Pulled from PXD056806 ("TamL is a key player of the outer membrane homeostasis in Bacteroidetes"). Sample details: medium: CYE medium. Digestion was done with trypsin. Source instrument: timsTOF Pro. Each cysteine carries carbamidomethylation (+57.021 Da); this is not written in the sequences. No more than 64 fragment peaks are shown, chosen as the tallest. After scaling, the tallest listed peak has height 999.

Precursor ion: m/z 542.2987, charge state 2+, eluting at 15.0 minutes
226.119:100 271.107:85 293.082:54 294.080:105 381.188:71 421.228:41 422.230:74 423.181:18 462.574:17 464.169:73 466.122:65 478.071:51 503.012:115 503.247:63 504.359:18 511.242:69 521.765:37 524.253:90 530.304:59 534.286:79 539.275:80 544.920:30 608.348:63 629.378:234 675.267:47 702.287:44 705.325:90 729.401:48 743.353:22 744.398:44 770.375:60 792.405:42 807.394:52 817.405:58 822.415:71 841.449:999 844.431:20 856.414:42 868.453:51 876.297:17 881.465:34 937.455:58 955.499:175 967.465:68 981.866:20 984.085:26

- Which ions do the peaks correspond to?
  b2-17 226.119; y8(2+) 421.228; y5 530.304; y6 629.378; y7 744.398; y8 841.449; y9 955.499

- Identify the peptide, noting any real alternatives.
  KNPDVNLGAR
Reliability: secure, 99%

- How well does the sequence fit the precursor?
  We calculate m/z 542.2989, so the error is -0.4 ppm.

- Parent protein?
  RagB/SusD family nutrient uptake outer membrane protein (BKM63_00025, A0A1J7BYA9), residues 511 to 520.

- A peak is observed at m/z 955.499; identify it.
  The ion y9 gives the peak at m/z 955.499; it corresponds to the last 9 residues (NPDVNLGAR), charge 1+.